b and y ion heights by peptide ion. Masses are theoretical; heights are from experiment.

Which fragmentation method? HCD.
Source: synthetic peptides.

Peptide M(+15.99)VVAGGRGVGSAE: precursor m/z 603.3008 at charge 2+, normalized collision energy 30
860.422 100 <y10>
959.490 93 <y11>
346.180 75 <b3>
247.111 65 <b2>
789.385 55 <y9>
148.060 12 <y1>
219.098 9 <y2>
417.217 8 <b4>
843.451 8 <b9>
732.363 7 <y8>
1058.541 7 <b12>
480.249 5 <y11++>
494.256 5 <b11++>
363.151 4 <y4>
987.504 4 <b11>
687.361 3 <b7>
900.472 3 <b10>
306.130 2 <y3>
430.715 2 <y10++>
450.740 2 <b10++>
529.774 2 <b12++>
422.229 1 <b9++>
474.238 1 <b5>
519.241 1 <y6>
675.342 1 <y7>

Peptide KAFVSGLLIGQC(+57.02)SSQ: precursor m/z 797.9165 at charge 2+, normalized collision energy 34
147.076 100 <y1>
816.498 100 <b8>
234.108 88 <y2>
929.582 74 <b9>
703.414 54 <b7>
481.171 52 <y4>
446.276 35 <b4>
666.251 28 <y6>
1114.662 24 <b11>
779.335 20 <y7>
321.140 19 <y3>
347.208 14 <b3>
986.603 13 <b10>
533.308 12 <b5>
590.330 8 <b6>
892.419 8 <y8>
200.139 7 <b2>
609.230 7 <y5>
637.850 7 <b12++>
1274.693 7 <b12>
465.295 5 <b9++>
1361.725 4 <b13>
408.753 3 <b8++>
557.835 3 <b11++>
1448.757 3 <b14>
493.805 2 <b10++>

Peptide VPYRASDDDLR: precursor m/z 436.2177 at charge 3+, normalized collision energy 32
288.203 100 <y2>
604.289 65 <y10++>
555.762 43 <y9++>
175.119 11 <y1>
518.257 7 <y4>
474.231 5 <y8++>
791.353 4 <y7>
633.284 2 <y5>
720.316 2 <y6>

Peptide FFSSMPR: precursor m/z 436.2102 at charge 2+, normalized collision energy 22
577.276 100 <y5>
295.144 22 <b2>
724.345 15 <y6>
490.244 10 <y4>
272.172 3 <y2>
382.176 3 <b3>
403.212 3 <y3>
362.676 2 <y6++>

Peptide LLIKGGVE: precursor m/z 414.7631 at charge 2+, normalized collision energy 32
602.351 100 <y6>
489.267 65 <y5>
148.060 40 <y1>
227.175 33 <b2>
715.435 27 <y7>
582.397 9 <b6>
361.172 8 <y4>
247.129 4 <y2>
681.466 3 <b7>
340.259 1 <b3>

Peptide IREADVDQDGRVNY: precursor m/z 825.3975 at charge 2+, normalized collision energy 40
585.299 100 <b5>
608.315 79 <y5>
799.394 67 <b7>
1042.480 30 <b9>
851.401 29 <y7>
1065.496 21 <y9>
270.192 18 <b2>
628.305 18 <b11++>
684.367 15 <b6>
399.235 11 <b3>
182.081 10 <y1>
296.124 10 <y2>
966.428 9 <y8>
470.272 8 <b4>
927.453 8 <b8>
723.342 6 <y6>
1099.501 6 <b10>
1180.523 6 <y10>
1251.560 6 <y11>
1380.603 6 <y12>
734.861 4 <b13++>
768.856 3 <y13++>
395.193 2 <y3>
400.201 2 <b7++>
550.254 2 <b10++>
551.294 2 <y4>
677.839 2 <b12++>

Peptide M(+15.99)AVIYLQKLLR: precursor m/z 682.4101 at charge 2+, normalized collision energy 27
318.148 100 <b3>
1046.672 68 <y8>
933.588 63 <y7>
219.080 41 <b2>
573.374 30 <y9++>
770.525 30 <y6>
657.441 23 <y5>
431.232 20 <b4>
1145.740 16 <y9>
523.840 13 <y8++>
175.119 11 <y1>
529.382 11 <y4>
401.287 10 <y3>
288.203 9 <y2>
594.296 8 <b5>
467.298 7 <y7++>
608.892 5 <y10++>
707.380 4 <b6>
1216.778 4 <y10>
1076.617 2 <b9>
1189.701 2 <b10>
835.438 1 <b7>

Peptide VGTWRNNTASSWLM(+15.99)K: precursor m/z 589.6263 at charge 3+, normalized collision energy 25
737.365 100 <b13++>
834.402 50 <y14++>
767.376 40 <y6>
805.891 20 <y13++>
838.413 20 <y7>
465.233 10 <b8++>
755.367 10 <y12++>

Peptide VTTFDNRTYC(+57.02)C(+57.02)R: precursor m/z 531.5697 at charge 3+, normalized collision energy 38
515.221 100 <y7++>
696.793 80 <y10++>
747.317 56 <y11++>
646.269 29 <y9++>
572.735 24 <y8++>
759.291 20 <y5>
201.123 14 <b2>
175.119 11 <y1>
658.244 11 <y4>
495.180 8 <y3>
335.150 5 <y2>
458.200 2 <y6++>

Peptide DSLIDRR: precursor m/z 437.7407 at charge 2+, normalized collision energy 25
380.227 100 <y6++>
429.234 50 <b4>
331.220 38 <y2>
316.150 11 <b3>
544.261 10 <b5>
175.119 9 <y1>
203.066 4 <b2>
336.711 4 <y5++>
700.362 4 <b6>
446.247 3 <y3>
280.169 2 <y4++>
559.331 2 <y4>